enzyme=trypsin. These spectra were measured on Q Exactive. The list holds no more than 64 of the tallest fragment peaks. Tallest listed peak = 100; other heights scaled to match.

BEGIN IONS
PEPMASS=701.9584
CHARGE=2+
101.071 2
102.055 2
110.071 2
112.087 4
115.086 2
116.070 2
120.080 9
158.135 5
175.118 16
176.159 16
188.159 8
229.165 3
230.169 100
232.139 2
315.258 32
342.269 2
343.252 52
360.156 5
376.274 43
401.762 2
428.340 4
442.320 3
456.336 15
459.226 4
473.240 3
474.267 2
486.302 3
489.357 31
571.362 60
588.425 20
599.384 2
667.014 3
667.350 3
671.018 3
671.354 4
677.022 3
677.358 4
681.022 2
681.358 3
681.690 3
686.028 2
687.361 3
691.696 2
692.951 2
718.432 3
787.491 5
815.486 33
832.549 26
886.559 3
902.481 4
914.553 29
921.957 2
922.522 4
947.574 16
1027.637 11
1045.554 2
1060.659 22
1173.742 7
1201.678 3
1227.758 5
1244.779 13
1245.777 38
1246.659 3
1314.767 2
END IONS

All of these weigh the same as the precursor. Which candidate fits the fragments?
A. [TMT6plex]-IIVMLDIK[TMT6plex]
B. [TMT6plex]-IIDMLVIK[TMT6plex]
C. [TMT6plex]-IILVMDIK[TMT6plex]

B, namely [TMT6plex]-IIDMLVIK[TMT6plex].

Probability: 98%
Ions assigned: y_1 = 376.274 | y_2 = 489.357 | y_3 = 588.425 | y_5 = 832.549 | y_6 = 947.574 | y_7 = 1060.659 | b_1 = 343.252 | b_2 = 456.336 | b_3 = 571.362 | b_5 = 815.486 | b_6 = 914.553 | b_7 = 1027.637 | a_1 = 315.258 | a_2 = 428.340 | a_5 = 787.491 | a_6 = 886.559 | precursor-H2O++ = 692.951 | int. IDM = 360.156 | int. DMLV = 459.226 | int. IDML = 473.240 | whole tag = 230.169